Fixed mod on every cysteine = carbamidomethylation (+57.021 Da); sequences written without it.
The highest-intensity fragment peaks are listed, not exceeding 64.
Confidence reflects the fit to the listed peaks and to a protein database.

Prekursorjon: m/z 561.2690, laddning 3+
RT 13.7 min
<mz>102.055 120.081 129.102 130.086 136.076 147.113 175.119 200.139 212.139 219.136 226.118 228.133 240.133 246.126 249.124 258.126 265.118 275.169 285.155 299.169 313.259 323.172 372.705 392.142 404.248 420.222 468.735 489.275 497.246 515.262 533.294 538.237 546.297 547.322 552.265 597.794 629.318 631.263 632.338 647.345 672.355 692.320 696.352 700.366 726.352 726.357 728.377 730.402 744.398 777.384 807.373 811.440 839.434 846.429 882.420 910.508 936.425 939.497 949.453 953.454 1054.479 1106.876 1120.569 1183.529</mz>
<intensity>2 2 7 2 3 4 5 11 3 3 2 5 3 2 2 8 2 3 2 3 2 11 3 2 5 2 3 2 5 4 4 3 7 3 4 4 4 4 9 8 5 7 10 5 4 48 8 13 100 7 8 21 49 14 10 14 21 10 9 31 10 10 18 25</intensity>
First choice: NLAAETEQEYEKEK (near certain)
Modified residues: none | Chemical formula: C71H112N18O29 | Share of listed intensity explained: 24% | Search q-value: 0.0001 | Neutral mass: 1680.785 Da
Peaks accounted for: 102.055 is imm(E), 129.102 is y1-H2O, 130.086 is y1-NH3, 136.076 is imm(Y), 147.113 is y1, 200.139 is a2, 228.133 is b2, 299.169 is b3, 404.248 is y3, 533.294 is y4, 692.320 is y11 2+, 696.352 is y5, 807.373 is y6-H2O, 936.425 is y7-NH3, 953.454 is y7, 1183.529 is y9

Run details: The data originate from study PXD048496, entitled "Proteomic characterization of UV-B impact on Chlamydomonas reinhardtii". Species sampled: Chlamydomonas reinhardtii. Sample details: material: cells, membrane-enriched pellet; treatment: control (UV-B blocked); time: 16 h; medium: High Salt Medium. Enzyme used for proteolysis: trypsin. The data come from Q Exactive HF.